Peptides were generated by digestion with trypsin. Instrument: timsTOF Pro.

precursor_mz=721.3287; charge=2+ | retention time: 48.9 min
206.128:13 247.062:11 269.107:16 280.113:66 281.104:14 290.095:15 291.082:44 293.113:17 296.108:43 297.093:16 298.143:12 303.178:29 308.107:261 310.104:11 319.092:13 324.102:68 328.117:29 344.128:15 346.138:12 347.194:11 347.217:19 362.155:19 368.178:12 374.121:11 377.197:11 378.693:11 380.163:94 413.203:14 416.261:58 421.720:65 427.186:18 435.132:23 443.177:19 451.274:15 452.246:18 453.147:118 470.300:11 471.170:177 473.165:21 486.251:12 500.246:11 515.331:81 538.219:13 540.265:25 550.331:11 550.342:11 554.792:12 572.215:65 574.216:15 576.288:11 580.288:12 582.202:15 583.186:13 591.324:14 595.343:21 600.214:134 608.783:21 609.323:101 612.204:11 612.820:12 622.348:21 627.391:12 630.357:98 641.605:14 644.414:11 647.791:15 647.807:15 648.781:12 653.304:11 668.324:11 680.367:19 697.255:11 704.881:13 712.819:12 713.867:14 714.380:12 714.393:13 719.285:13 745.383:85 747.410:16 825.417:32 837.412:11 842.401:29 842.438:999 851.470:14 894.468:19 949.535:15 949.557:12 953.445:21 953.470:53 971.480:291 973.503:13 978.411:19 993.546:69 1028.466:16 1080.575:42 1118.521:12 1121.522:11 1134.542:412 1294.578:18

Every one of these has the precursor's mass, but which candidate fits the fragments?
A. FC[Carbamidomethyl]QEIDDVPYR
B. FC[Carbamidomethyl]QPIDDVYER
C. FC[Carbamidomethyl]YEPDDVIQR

The peptide is FC[Carbamidomethyl]YEPDDVIQR (C).

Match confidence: 0.99
What each peak is:
280.113: a2
290.095: b2-H2O
293.113: int(YE)
296.108: int(C[Carbamidomethyl]Y-CO)
303.178: y2
308.107: b2
324.102: int(C[Carbamidomethyl]Y)
328.117: int(PDD)
416.261: y3
421.720: y7++
435.132: int(C[Carbamidomethyl]YE-H2O)
443.177: a3
453.147: int(C[Carbamidomethyl]YE)
471.170: b3
515.331: y4
540.265: int(PDDVI)
572.215: a4
582.202: b4-H2O
600.214: b4
630.357: y5
647.791: y10++
668.324: int(PDDVIQ)
712.819: parent-NH3++
745.383: y6
825.417: y7-NH3
842.438: y7
953.470: y8-H2O
971.480: y8
1134.542: y9
1294.578: y10